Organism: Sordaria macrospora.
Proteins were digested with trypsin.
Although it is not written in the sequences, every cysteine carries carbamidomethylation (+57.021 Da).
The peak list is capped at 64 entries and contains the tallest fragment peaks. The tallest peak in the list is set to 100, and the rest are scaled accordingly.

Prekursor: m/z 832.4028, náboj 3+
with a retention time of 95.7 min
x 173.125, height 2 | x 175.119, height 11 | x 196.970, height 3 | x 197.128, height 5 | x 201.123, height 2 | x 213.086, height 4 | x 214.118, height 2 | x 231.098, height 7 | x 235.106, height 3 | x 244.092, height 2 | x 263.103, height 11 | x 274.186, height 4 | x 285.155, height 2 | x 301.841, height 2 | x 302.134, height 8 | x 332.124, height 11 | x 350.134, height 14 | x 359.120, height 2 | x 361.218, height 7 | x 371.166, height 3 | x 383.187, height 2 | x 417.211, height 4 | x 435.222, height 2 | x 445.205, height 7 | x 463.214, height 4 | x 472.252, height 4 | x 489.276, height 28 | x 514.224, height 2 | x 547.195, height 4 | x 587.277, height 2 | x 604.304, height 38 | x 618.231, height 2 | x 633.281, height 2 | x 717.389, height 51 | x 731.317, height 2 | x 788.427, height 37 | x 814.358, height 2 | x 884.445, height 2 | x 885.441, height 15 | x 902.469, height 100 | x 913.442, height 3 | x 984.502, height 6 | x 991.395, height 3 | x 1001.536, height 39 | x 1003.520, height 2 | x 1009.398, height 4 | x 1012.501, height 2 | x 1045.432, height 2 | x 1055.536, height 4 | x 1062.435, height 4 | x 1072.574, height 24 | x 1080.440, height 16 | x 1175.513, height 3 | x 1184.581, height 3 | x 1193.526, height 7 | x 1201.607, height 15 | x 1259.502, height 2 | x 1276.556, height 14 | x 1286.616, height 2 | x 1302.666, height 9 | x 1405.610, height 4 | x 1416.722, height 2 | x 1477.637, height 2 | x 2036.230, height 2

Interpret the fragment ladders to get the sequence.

Neutral mass 2494.187 Da (precursor m/z 832.4028, 3+).

y-ion ladder, read starting at the C-terminus, from H2O plus a proton (19.018):
y1 175.119: +156.101 = R
y2 274.186: +99.067 = V
y3 361.218: +87.032 = S
y4 489.276: +128.058 = Q
y5 604.304: +115.028 = D
y6 717.389: +113.085 = L/I
y7 788.427: +71.038 = A
y8 902.469: +114.042 = N
y9 1001.536: +99.067 = V
y10 1072.574: +71.038 = A
y11 1201.607: +129.033 = E
y12 1302.666: +101.059 = T
Going from the last y ion to the whole peptide (MH+): 1192.53 = a stretch that the mass alone does not identify

Take a proton (1.007) as the start and read the b series from the N-terminus:
b2 263.103: +262.096 = a gap consistent with D + F, or M + M
b3 350.134: +87.031 = S
b4 463.214: +113.080 = L/I
b ion 1009.398: +546.184 = a stretch that the mass alone does not identify
b ion 1080.440: +71.042 = A
b ion 1193.526: +113.086 = L/I

Combined: <gap 262.096>SL<gap 546.184>ALTEAVNALDQSVR. These steps give only the mass of each gap. L = Leu or Ile.

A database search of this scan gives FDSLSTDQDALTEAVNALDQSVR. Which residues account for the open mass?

FD accounts for the 262.096 gap (calc. 262.095).
STDQD accounts for the 546.184 gap (calc. 546.192).
Whole peptide: calculated 2494.182 Da, measured 2494.187.

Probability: 99%
Peak assignments:
y1	175.119
y2	274.186
y3	361.218
y4	489.276
y5	604.304
y6	717.389
y7	788.427
y8	902.469
y9	1001.536
y10	1072.574
y11	1201.607
y12	1302.666
b2	263.103
b3	350.134
b4	463.214
b9	1009.398
b10	1080.440
b11	1193.526
y4-NH3	472.252
y5-NH3	587.277
y8-H2O	884.445
y8-NH3	885.441
y9-NH3	984.502
y10-NH3	1055.536
y11-NH3	1184.581
b3-H2O	332.124
b4-H2O	445.205
b6-H2O	633.281
b9-H2O	991.395
b10-H2O	1062.435
b11-H2O	1175.513
b12-H2O	1276.556
b13-H2O	1405.610
b14-NH3	1477.637
a2	235.106
a4	435.222
int SL	201.123
int TE-H2O	213.086
int VN	214.118
int TE	231.098
int DQ	244.092
int AVN	285.155
int TEA	302.134
int DQD	359.120